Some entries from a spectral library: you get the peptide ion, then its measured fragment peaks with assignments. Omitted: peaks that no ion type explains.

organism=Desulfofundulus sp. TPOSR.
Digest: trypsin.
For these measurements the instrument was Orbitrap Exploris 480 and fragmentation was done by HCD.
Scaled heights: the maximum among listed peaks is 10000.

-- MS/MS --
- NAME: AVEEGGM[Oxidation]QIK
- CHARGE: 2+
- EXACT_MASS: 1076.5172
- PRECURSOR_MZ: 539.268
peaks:
- [102.06, 636] [immonium E]
- [129.10, 802] [y1-18]
- [130.09, 582] [y1-17]
- [143.12, 10000] [a2]
- [147.11, 1473] [y1]
- [171.11, 4628] [b2]
- [201.12, 632] [int(VE-28)]
- [229.12, 631] [int(VE)]
- [231.10, 447] [int(EE-28)]
- [241.08, 1004] [int(EE-18)]
- [259.09, 493] [int(EE)]
- [260.20, 443] [y2]
- [300.16, 872] [b3]
- [325.17, 486] [y6^2+]
- [371.23, 292] [y3-17]
- [388.26, 384] [y3]
- [390.15, 321] [int(GGM[Oxidation]Q)]
- [445.21, 364] [y8-18^2+]
- [535.29, 386] [y4]
- [585.34, 1518] [y6-64]
- [592.32, 890] [y5]
- [649.34, 4672] [y6]
- [714.38, 1512] [y7-64]
- [760.36, 636] [y7-18]
- [778.38, 3548] [y7]
- [843.43, 2684] [y8-64]
- [889.41, 1397] [y8-18]
- [907.42, 5368] [y8]
Confidence: 99%

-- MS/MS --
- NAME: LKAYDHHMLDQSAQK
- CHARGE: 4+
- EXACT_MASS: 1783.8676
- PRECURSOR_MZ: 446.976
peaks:
- [101.07, 3154] [immonium Q]
- [104.05, 1407] [immonium M]
- [110.07, 2024] [immonium H]
- [129.10, 10000] [y1-18]
- [130.09, 1486] [y1-17]
- [136.08, 467] [immonium Y]
- [147.11, 3037] [y1]
- [242.19, 1115] [b2]
- [257.16, 790] [y2-18]
- [258.15, 2118] [y2-17]
- [275.17, 652] [y2]
- [346.21, 2465] [y3]
- [408.87, 1074] [b10^3+]
- [433.24, 4263] [y4]
- [498.74, 2639] [b8^2+]
- [544.27, 2496] [y5-17]
- [555.29, 970] [b9^2+]
- [591.32, 413] [b5]
- [612.80, 2366] [b10^2+]
- [659.31, 773] [y6-17]
- [676.33, 685] [y6]
- [728.37, 1040] [b6]
- [865.44, 466] [b7]
Confidence: 99%

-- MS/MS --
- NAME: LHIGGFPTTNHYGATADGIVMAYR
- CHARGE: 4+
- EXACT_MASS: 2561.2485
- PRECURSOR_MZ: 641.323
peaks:
- [104.05, 616] [immonium M]
- [110.07, 778] [immonium H]
- [120.08, 448] [immonium F]
- [136.08, 431] [immonium Y]
- [143.12, 633] [int(IG-28)]
- [171.11, 317] [int(IG)]
- [175.12, 1024] [y1]
- [203.12, 775] [int(VM-28)]
- [223.16, 641] [a2]
- [231.12, 478] [int(VM)]
- [251.15, 4697] [b2]
- [270.64, 363] [y4^2+]
- [320.17, 732] [y5^2+]
- [321.16, 535] [y2-17]
- [338.18, 825] [y2]
- [364.24, 1913] [b3]
- [392.19, 321] [y3-17]
- [409.22, 3992] [y3]
- [421.26, 273] [b4]
- [478.28, 323] [b5]
- [540.26, 9497] [y4]
- [588.30, 251] [b11^2+]
- [597.35, 449] [a6]
- [625.35, 1986] [b6]
- [639.33, 10000] [y5]
- [698.34, 497] [b13^2+]
- [733.86, 1070] [b14^2+]
- [752.41, 306] [y6]
- [775.38, 1271] [b15-18^2+]
- [784.39, 1047] [b15^2+]
- [809.44, 568] [y7]
- [810.90, 668] [b16-18^2+]
- [819.91, 660] [b16^2+]
- [877.42, 796] [b17^2+]
- [896.93, 839] [b18-18^2+]
- [905.94, 5317] [b18^2+]
- [924.47, 514] [y8]
- [953.47, 252] [b19-18^2+]
- [962.48, 968] [b19^2+]
- [1038.54, 272] [b10]
Confidence: 99%